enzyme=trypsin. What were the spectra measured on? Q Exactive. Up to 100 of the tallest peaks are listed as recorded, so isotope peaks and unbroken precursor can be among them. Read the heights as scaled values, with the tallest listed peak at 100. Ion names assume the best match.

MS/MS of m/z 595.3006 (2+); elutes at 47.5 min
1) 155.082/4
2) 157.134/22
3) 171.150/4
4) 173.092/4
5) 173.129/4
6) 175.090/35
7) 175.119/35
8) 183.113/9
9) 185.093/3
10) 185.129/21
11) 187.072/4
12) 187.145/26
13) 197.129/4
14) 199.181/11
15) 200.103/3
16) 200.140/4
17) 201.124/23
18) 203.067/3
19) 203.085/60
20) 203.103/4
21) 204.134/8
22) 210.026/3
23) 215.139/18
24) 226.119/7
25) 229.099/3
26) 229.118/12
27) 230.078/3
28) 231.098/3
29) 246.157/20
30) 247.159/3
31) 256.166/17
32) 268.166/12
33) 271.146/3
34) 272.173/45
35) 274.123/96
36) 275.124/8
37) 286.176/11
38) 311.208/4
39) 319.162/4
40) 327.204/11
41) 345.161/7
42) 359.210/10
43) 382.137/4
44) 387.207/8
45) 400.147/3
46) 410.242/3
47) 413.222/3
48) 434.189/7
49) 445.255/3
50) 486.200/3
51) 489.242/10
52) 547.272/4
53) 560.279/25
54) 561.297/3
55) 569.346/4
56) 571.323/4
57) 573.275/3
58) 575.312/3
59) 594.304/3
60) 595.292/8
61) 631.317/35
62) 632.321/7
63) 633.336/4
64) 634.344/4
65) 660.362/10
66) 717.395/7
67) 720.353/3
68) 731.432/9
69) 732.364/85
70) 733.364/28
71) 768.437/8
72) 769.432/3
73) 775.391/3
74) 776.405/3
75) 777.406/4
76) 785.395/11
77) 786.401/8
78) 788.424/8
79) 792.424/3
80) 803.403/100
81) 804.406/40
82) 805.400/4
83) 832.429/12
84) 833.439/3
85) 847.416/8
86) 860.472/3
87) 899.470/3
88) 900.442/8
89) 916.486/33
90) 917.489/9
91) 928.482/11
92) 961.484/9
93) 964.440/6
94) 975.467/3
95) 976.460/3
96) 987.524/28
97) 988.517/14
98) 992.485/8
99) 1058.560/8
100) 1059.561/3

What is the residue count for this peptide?
A total of 12 residues.

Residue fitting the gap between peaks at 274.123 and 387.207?
The spacing comes out at 113.084. That corresponds to leucine or isoleucine (L/I), residue mass 113.084.

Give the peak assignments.
ion	m/z
AT-18 internal	155.082
AL-28 internal	157.134
AT internal	173.092
a2	175.090
y1	175.119
AL internal	185.129
b2	203.085
y2	246.157
y2 13C	247.159
AAL internal	256.166
LAT-18 internal	268.166
b3	274.123
b3 13C	275.124
LAT internal	286.176
AALA internal	327.204
a4	359.210
b4	387.207
y4	489.242
y5	560.279
y6	631.317
y6 13C	632.321
y7	732.364
y7 13C	733.364
y8-18	785.395
y8-18 13C	786.401
y8	803.403
y8 13C	804.406
y9	916.486
y9 13C	917.489
y10	987.524
y11	1058.560
y11 13C	1059.561

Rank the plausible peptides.
MAALATAANEAR, near certain

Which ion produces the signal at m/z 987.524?
The identity of the m/z 987.524 peak is y10: the last 10 residues (ALATAANEAR), charge 1+.

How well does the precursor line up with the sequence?
The theoretical value, m/z 595.3033, yields a relative error of -4.6 ppm.

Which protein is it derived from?
Transketolase (TKT2, B8BTR4, Thalassiosira pseudonana), residues 1 to 12.